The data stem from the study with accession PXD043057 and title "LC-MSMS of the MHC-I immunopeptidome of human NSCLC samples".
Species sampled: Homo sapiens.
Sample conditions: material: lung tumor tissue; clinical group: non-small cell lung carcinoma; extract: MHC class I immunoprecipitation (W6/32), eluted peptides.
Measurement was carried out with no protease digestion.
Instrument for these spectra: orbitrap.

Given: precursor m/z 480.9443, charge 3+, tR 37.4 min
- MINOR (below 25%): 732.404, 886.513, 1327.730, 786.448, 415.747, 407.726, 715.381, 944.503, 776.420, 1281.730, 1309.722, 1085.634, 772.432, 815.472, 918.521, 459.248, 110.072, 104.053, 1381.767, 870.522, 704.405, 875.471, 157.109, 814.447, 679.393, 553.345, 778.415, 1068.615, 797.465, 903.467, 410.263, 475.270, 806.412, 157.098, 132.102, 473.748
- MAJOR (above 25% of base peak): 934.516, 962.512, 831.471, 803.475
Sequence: RPRPPRPLDSHL 90%
PTMs: none
Share of listed intensity explained: 30%
Backbone bonds with an ion: 4 of 11
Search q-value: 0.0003
What each peak is:
  110.072 immonium H
  132.102 y1
  410.263 b3
  459.248 y8-NH3^2
  475.270 p-NH3^3
  934.516 y8
  1068.615 b9-NH3
  1085.634 b9
  1281.730 a11
  1309.722 b11